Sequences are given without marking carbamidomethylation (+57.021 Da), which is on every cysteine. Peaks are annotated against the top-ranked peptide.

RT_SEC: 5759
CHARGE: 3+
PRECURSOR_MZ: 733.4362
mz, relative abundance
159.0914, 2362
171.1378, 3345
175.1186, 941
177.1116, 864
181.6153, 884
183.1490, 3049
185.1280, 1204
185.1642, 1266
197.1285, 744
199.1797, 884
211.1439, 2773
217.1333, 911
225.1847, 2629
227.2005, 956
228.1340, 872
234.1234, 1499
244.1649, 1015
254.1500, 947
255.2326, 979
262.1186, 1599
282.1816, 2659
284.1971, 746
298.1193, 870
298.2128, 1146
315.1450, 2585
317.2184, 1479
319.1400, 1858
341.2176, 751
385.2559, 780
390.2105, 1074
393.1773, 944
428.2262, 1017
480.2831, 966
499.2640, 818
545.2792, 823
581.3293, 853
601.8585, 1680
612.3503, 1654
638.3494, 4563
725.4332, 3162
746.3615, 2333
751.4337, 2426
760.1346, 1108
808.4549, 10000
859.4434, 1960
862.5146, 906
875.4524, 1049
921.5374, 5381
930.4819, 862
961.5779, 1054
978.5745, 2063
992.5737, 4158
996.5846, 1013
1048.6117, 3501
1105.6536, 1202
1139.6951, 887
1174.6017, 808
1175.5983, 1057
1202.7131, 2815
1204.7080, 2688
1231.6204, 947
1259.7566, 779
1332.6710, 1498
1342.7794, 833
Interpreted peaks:
317.2184	y3 +AVK
480.2831	y4 +Y
581.3293	y5 +T
638.3494	y6 +G
751.4337	y7 +L
808.4549	y8 +G
921.5374	y9 +I
992.5737	y10 +A
1105.6536	y11 +L
1202.7131	y12 +P
601.8585	y12²⁺
315.1450	b2 +WQ
428.2262	b3 +L
499.2640	b4 +A
612.3503	b5 +L
725.4332	b6 +I
996.5846	b9 +LGT
1342.7794	y14-H2O
298.1193	b2-NH3
978.5745	b9-H2O
1259.7566	b12-H2O
183.1490	internal PL-CO
185.1280	internal LA
211.1439	internal PL
228.1340	internal GLG
282.1816	internal PLA
284.1971	internal ILG
298.2128	internal LAL
341.2176	internal IGLG
393.1773	internal GTYA
159.0914	imm. W
ID: WQLALILGTPLAIGLGTYAVK - very high, 99%
Modified residues: none
Theoretical neutral mass: 2197.2875 Da
Intensity explained: 60%
Cleavages seen: 15 of 20
From protein: RE66761p (Tom70, Q8MT29)
Residues the ladder does not order: W1-Q2, L7-T9, A19-K21

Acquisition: The specimen is from Drosophila melanogaster. Experimental condition: material: ovary; genotype: transgenic Zucchini-TurboID; treatment: bait: Zucchini-TurboID; extract: streptavidin-enriched biotinylated peptides. The sample was digested using trypsin. Spectra from Orbitrap Eclipse, fragmentation method HCD.